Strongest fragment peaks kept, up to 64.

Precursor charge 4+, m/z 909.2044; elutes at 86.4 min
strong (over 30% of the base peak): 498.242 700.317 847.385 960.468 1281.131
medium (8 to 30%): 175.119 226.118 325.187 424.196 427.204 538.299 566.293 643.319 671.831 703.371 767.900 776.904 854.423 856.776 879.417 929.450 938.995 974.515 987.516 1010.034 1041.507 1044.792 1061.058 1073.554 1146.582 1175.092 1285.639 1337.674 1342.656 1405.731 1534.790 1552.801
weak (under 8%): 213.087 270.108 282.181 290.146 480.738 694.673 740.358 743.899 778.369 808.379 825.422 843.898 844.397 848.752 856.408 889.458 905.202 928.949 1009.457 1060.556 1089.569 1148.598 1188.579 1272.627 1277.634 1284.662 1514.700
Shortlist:
#1 VTVEHPDKLEEKFPQVAATGDGPDIIFW(+15.99)AHDR | high, 90%
Molecular formula: C164H245N43O51 | Calculated mass: 3632.7900 Da | Precursor error: -0.4 ppm | Cleavages seen: 22 of 31 | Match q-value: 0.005 | Observed mass: 3632.788 Da
Peak annotations: 175.119 -> y1 | 213.087 -> PD internal | 226.118 -> PQ internal | 270.108 -> DGP internal | 282.181 -> b3-H2O | 290.146 -> y2 | 325.187 -> PQV internal | 424.196 -> y6(2+) | 427.204 -> y3 | 480.738 -> y7(2+) | 498.242 -> y4 | 538.299 -> a5 | 566.293 -> b5 | 643.319 -> y10(2+) | 671.831 -> y11(2+) | 694.673 -> y19(3+) | 700.317 -> y5 | 703.371 -> b12(2+) | 767.900 -> b13-H2O(2+) | 776.904 -> b13(2+) | 778.369 -> b7 | 808.379 -> y14(2+) | 843.898 -> y15(2+) | 844.397 -> y15(2+) 13C | 847.385 -> y6 | 854.423 -> b24(3+) | 879.417 -> y16(2+) | 889.458 -> b15(2+) | 928.949 -> y17(2+) | 929.450 -> y17(2+) 13C | 938.995 -> b16(2+) | 960.468 -> y7 | 974.515 -> b17(2+) | 1010.034 -> b18(2+) | 1041.507 -> y19(2+) | 1060.556 -> b19(2+) | 1061.058 -> b19(2+) 13C | 1073.554 -> y8 | 1146.582 -> b21(2+) | 1148.598 -> b10 | 1175.092 -> b22(2+) | 1188.579 -> y9 | 1272.627 -> b24-NH3(2+) | 1277.634 -> b11 | 1281.131 -> b24(2+) | 1285.639 -> y10 | 1337.674 -> b25(2+) | 1342.656 -> y11 | 1405.731 -> b12 | 1514.700 -> y13 | 1534.790 -> b13-H2O | 1552.801 -> b13

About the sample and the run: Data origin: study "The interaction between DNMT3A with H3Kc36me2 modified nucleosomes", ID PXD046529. In terms of species, the sample is from Homo sapiens. Experimental condition: material: recombinant DNMT3A1 (1-427) in complex with H3Kc36me2 nucleosomes; treatment: EDC/sulfo-NHS cross-linking; extract: gel bands above DNMT3A1 1-427, tryptic digest. Peptides were produced with trypsin as the protease. MS/MS acquired on Orbitrap Fusion Lumos.